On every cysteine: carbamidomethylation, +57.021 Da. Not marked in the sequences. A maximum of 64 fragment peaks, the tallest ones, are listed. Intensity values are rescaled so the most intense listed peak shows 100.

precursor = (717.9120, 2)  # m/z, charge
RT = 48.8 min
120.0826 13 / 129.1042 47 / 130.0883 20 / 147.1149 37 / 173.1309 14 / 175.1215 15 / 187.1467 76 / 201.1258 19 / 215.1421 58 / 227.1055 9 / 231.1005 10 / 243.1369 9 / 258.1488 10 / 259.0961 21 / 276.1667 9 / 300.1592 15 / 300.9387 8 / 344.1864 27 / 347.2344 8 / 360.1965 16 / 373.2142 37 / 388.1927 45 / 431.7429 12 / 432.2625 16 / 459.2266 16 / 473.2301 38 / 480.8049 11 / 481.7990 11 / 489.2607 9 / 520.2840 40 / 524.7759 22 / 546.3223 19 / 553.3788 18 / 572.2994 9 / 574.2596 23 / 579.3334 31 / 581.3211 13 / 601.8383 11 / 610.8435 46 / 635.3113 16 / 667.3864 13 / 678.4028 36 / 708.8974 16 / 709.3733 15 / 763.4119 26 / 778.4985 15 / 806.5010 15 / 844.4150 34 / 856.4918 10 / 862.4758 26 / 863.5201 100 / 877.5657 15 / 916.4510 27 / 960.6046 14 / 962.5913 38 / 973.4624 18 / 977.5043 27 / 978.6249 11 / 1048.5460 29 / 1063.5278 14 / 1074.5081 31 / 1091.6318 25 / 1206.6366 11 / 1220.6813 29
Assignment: TLEEVGKVFGVTR - 99%
Modifications: none
Elemental formula: C64H107N17O20
Error: +15.1 ppm
Explained intensity: 49%
Backbone bonds with an ion: 11 of 12
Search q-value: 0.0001
Precursor neutral mass: 1433.809 Da
Fragment annotation:
175.1215,y1+
276.1667,y2+
432.2625,y4+
579.3334,y5+
678.4028,y6+
806.5010,y7+
863.5201,y8+
962.5913,y9+
481.7990,y9++
1091.6318,y10+
546.3223,y10++
1220.6813,y11+
610.8435,y11++
667.3864,y12++
215.1421,b2+
344.1864,b3+
473.2301,b4+
572.2994,b5+
856.4918,b8+
601.8383,y11-H2O++
187.1467,a2+
173.1309,VT-CO internal
201.1258,VT internal
231.1005,EE-CO internal
243.1369,LE internal
258.1488,GVT internal
259.0961,EE internal
120.0826,Imm-F

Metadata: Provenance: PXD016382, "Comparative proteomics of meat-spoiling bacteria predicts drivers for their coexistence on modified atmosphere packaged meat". Conditions of this sample: material: bacterial cells; medium: meat simulation medium; time: exponential growth phase. Proteolysis: trypsin. The fragmentation method was HCD, and the measurements were made on Q Exactive HF-X.